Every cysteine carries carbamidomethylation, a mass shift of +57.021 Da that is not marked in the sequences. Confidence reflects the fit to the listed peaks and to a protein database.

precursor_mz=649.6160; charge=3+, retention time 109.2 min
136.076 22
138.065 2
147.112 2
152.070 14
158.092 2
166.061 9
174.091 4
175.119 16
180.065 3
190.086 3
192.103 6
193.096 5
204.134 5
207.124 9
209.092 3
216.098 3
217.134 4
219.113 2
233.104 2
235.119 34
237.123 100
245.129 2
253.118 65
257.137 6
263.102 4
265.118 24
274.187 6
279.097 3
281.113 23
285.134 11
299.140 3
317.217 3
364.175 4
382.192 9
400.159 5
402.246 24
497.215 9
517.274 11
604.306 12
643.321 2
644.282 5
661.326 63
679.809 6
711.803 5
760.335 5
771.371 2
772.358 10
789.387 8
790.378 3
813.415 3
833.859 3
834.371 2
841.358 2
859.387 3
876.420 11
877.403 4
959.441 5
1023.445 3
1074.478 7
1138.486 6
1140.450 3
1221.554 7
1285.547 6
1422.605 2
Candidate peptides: unidentified

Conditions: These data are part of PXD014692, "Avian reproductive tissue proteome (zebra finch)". The sample material stems from Taeniopygia guttata. Sample conditions: run type: fraction series; extract: RIPA buffer protein extract, SDS-PAGE in-gel tryptic digest. Proteolytic enzyme: trypsin. Recorded with HCD fragmentation (instrument: Q Exactive).